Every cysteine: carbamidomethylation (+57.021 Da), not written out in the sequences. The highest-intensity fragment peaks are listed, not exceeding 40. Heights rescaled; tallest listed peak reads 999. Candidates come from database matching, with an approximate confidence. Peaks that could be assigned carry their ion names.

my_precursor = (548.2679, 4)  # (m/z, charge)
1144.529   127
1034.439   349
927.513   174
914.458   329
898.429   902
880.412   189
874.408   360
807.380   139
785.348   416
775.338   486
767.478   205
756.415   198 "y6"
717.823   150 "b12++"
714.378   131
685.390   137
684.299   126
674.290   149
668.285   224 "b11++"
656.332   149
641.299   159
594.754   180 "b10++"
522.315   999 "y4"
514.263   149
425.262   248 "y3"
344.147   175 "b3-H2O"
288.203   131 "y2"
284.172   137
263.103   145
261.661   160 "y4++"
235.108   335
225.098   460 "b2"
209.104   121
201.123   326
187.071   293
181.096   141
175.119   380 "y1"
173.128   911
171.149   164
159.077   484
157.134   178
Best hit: SHHGEEERPEFVAYPHLR 99%
Modifications: none; Theoretical neutral mass: 2189.0402 Da; Mass error: +1.0 ppm; Intensity explained: 29%; Backbone bonds with an ion: 8 of 17; Measured neutral mass: 2189.042 Da; Order taken from the database: S1-H2, H3-E10, A13-Y14

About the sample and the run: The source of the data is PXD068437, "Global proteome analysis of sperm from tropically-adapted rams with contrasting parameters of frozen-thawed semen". Biological source: Ovis aries. Experimental condition: strain: hair sheep. The enzyme used for digestion was trypsin. The mass spectrometer used for acquisition was Q Exactive Plus.